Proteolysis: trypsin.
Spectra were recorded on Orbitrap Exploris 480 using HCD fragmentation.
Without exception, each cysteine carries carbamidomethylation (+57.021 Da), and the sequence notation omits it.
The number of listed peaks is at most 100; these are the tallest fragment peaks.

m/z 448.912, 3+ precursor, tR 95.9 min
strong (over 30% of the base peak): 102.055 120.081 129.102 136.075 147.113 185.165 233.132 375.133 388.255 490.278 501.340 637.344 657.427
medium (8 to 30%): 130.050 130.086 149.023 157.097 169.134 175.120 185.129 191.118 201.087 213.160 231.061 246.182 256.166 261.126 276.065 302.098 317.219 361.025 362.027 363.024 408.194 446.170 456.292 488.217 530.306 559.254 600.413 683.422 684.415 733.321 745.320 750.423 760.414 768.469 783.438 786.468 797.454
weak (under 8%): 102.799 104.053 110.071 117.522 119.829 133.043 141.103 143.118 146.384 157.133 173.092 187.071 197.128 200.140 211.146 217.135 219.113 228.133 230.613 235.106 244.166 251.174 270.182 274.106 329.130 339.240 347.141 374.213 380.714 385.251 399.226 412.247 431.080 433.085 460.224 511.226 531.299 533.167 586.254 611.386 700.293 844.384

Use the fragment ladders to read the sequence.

The precursor ion at m/z 448.912 carries charge 3+, so its neutral mass is 1343.714 Da.

Beginning at water plus a proton (19.018), read the y ions from the C-terminus:
y1 147.113: +128.095 = K
y2 246.182: +99.069 = V
y3 317.219: +71.037 = A
y4 388.255: +71.036 = A
y5 501.340: +113.085 = L/I
y6 600.413: +99.073 = V
y7 657.427: +57.014 = G
y8 786.468: +129.041 = E
Delta mass, final y ion to intact peptide (MH+): 558.25 = a gap, left open

Reading from the N-terminal end, the b series starts at a proton (1.007):
b2 276.065: +275.058 = a gap that fits C(+57.02) + D (order open)
b3 375.133: +99.068 = V
b4 488.217: +113.084 = L/I
b5 559.254: +71.037 = A
b ion 745.320: +186.066 = a gap that fits W, or A + D, or E + G (order open)
b ion 844.384: +99.064 = V

Together the steps give (275.058 Da)VLAEGVLAAVK, with each open stretch written as its mass. L stands for leucine or isoleucine, which have the same mass.

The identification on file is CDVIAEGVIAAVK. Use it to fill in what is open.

C[Carbamidomethyl]D accounts for the 275.058 gap (calc. 275.058).
The peptide's calculated mass is 1343.712 Da.

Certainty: very high
Ions assigned:
  147.113 y1 +K
  246.182 y2 +V
  317.219 y3 +A
  388.255 y4 +A
  501.340 y5 +I
  251.174 y5++
  600.413 y6 +V
  657.427 y7 +G
  786.468 y8 +E
  276.065 b2 +CD
  375.133 b3 +V
  488.217 b4 +I
  559.254 b5 +A
  745.320 b7 +EG
  844.384 b8 +V
  129.102 y1-H2O
  130.086 y1-NH3
  768.469 y8-H2O
  133.043 a1
  347.141 a3
  460.224 a4
  256.166 int(IAA)
  270.182 int(GVI)
  399.226 int(DVIA)
  102.055 imm. E